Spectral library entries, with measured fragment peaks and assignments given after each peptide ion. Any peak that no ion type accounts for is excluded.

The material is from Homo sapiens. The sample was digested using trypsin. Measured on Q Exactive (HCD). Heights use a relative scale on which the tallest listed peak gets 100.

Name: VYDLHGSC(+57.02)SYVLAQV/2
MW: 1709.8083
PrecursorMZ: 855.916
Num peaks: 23
101.071 23 imm Q
136.076 47 imm Y
185.129 19 internal LA
200.103 55 internal AQ
213.160 14 internal VL
228.134 65 y(2)-H2O
229.118 66 y(2)-NH3
246.145 57 y(2)
263.139 12 b(2)
300.154 25 y(3)-NH3
313.186 26 internal LAQ
317.181 27 y(3)
430.266 13 y(4)
591.749 22 b(10)²⁺
628.301 18 b(5)
641.276 23 b(11)²⁺
697.817 12 b(12)²⁺
1019.429 13 b(9)
1164.461 17 b(10)-H2O
1182.482 46 b(10)
1281.556 100 b(11)
1394.644 40 b(12)
1465.682 40 b(13)
Chance of being right: 0.99

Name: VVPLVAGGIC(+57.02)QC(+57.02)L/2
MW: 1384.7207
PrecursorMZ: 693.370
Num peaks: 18
101.071 18 imm Q
132.102 19 y(1)
133.043 58 imm C(cam)
171.149 41 a(2)
199.144 29 b(2)
274.122 19 y(2)-H2O
292.132 100 y(2)
310.212 80 internal VPL
381.246 38 internal PLVA
402.180 26 y(3)-H2O
409.280 45 b(4)
420.190 27 y(3)
449.126 16 internal C(+57.02)QC(+57.02)
495.293 16 internal PLVAGG
508.350 25 b(5)
580.221 40 y(4)
807.342 17 y(7)
878.379 27 y(8)
Chance of being right: 0.99

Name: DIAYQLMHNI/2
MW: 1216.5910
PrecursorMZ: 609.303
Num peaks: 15
136.076 25 imm Y
201.123 100 a(2)
207.112 20 internal AY-CO
229.118 54 b(2)
235.107 17 internal AY
269.107 6 internal MH
300.155 25 b(3)
363.169 6 internal AYQ
383.204 21 y(3)
514.246 12 y(4)
627.330 13 y(5)
738.360 11 y(6)-NH3
755.386 12 y(6)
918.450 15 y(7)
989.487 29 y(8)
Chance of being right: 0.99

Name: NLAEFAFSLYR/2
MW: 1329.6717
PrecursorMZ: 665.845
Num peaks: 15
120.081 22 imm F
136.076 15 imm Y
175.118 5 y(1)
200.139 99 a(2)
211.108 5 b(2)-NH3
228.134 65 b(2)
282.144 6 b(3)-NH3
299.172 27 b(3)
428.212 5 b(4)
538.297 16 y(4)
685.366 31 y(5)
756.401 33 y(6)
903.469 63 y(7)
1032.513 47 y(8)
1103.551 100 y(9)
Chance of being right: 0.99